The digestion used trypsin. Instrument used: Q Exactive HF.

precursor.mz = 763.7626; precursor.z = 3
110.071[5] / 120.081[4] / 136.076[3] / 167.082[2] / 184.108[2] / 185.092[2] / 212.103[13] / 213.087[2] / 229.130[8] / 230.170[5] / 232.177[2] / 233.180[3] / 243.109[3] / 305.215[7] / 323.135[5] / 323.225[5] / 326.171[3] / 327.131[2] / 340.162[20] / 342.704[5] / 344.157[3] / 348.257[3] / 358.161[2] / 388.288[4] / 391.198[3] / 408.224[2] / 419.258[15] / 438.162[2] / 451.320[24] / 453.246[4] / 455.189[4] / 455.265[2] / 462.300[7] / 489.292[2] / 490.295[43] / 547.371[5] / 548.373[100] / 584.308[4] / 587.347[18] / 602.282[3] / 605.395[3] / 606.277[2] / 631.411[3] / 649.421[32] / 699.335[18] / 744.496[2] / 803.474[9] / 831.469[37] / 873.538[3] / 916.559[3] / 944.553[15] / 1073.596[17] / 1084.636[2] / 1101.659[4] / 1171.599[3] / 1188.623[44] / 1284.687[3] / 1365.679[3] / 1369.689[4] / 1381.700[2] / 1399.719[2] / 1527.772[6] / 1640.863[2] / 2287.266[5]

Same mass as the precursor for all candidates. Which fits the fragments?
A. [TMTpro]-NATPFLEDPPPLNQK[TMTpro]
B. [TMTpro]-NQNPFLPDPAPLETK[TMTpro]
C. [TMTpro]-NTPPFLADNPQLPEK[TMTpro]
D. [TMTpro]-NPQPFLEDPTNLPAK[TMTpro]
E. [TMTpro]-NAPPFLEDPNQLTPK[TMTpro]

E: [TMTpro]-NAPPFLEDPNQLTPK[TMTpro]. How many b and y ions does each candidate match? 3 for A, 2 for B, 2 for C, 2 for D and 14 for E.

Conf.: firm
Peak identities: 120.081 = Imm-F; 184.108 = internal PN-CO; 185.092 = internal DP-CO; 212.103 = internal PN; 213.087 = internal DP; 243.109 = internal NQ; 305.215 = whole tag; 327.131 = internal DPN; 340.162 = internal PNQ; 358.161 = internal LED; 419.258 = b1; 451.320 = y1; 453.246 = internal PNQL; 455.189 = internal DPNQ; 455.265 = internal PPFL; 462.300 = a2; 490.295 = b2; 548.373 = y2; 584.308 = internal PPFLE; 587.347 = b3; 602.282 = internal PFLED; 631.411 = y3-H2O; 649.421 = y3; 699.335 = internal PPFLED; 744.496 = y4-H2O; 803.474 = a5; 831.469 = b5; 873.538 = y5-NH3; 916.559 = a6; 944.553 = b6; 1073.596 = b7; 1084.636 = y7-NH3; 1101.659 = y7; 1171.599 = b8-NH3; 1188.623 = b8; 1381.700 = b10-H2O; 1399.719 = b10; 1527.772 = b11; 1640.863 = b12